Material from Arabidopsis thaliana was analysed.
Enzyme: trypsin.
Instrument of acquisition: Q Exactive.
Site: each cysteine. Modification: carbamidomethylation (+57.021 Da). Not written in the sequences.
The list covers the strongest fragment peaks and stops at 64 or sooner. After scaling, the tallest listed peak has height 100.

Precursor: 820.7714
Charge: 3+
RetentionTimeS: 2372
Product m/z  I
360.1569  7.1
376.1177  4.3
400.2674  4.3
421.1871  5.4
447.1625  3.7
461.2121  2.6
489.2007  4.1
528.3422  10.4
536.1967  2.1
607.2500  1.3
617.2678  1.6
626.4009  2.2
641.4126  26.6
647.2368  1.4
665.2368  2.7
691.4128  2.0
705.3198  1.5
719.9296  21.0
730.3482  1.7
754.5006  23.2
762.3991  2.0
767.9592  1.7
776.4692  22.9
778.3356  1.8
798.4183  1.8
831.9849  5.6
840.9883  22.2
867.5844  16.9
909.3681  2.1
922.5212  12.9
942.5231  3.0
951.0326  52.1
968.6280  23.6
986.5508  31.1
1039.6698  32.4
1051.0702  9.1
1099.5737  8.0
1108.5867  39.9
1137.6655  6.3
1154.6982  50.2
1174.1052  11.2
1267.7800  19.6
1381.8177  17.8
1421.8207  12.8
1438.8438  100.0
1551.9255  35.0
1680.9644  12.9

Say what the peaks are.
400.2674 y3 +RPK, 641.4126 y5 +LQ, 754.5006 y6 +I, 867.5844 y7 +L, 968.6280 y8 +T, 1039.6698 y9 +A, 1154.6982 y10 +D, 1267.7800 y11 +L, 1381.8177 y12 +N, 691.4128 y12^2, 1438.8438 y13 +G, 719.9296 y13^2, 1551.9255 y14 +I, 776.4692 y14^2, 1680.9644 y15 +E, 840.9883 y15^2, 922.5212 y16^2 +Y, 951.0326 y17^2 +G, 986.5508 y18^2 +A, 1051.0702 y19^2 +E, 1108.5867 y20^2 +D, 1174.1052 y21^2 +M, 360.1569 b3 +LMD, 489.2007 b4 +E, 617.2678 b6 +AG, 909.3681 b8 +YE, 1137.6655 y10-NH3, 1421.8207 y13-NH3, 767.9592 y14-NH3^2, 831.9849 y15-H2O^2, 942.5231 y17-NH3^2, 1099.5737 y20-H2O^2, 461.2121 a4, 376.1177 int. MDE

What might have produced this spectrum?
LMDEAGYEIGNLDATLILQRPK (near certain)

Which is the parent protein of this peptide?
2-C-methyl-D-erythritol 2,4-cyclodiphosphate synthase, chloroplastic (ISPF, Q9CAK8), residues 157 to 178 (not unique: other genes encoding it, 2).

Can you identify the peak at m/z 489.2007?
The ion observed at m/z 489.2007 is b4. It represents the first 4 residues (LMDE), charge 1+.

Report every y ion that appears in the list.
y3, y5, y6, y7, y8, y9, y10, y11, y12, y13, y14, y15, y16, y17, y18, y19, y20 and y21.

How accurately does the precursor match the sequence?
The mass error is +7.9 ppm, as the calculated m/z is 820.7649.